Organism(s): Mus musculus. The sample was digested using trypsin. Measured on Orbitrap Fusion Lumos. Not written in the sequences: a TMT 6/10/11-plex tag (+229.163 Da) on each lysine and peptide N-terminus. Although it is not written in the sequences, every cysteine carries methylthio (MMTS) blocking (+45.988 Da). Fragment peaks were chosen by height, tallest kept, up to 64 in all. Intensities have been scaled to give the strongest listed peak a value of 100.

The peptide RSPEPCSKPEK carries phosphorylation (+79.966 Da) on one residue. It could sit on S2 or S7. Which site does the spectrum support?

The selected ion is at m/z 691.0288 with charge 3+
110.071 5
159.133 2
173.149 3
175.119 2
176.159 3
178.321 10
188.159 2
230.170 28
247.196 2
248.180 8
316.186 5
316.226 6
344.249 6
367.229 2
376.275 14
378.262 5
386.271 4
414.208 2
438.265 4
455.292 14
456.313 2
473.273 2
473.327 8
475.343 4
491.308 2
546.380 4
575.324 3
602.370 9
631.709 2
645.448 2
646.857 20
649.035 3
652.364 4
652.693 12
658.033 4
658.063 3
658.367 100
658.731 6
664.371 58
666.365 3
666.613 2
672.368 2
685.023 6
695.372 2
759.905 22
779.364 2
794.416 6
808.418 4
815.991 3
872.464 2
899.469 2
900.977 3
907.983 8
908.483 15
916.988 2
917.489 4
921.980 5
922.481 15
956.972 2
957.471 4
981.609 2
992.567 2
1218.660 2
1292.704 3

For y7++ at 646.857, y9++ at 759.905 and y7 at 1292.704, S2 gives a match and placement on S7 gives none. S2 bears the modification, and the peptide is RS(ph)PEPCSKPEK.

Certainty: 0.90
Fragment ions: 230.170 tag ion, 376.275 y1, 386.271 b1, 455.292 b2-H3PO4, 602.370 y3, 646.857 y7++, 658.367 p-H3PO4+++, 685.023 p-H2O+++, 759.905 y9++, 779.364 b4, 794.416 y10-H3PO4++, 1292.704 y7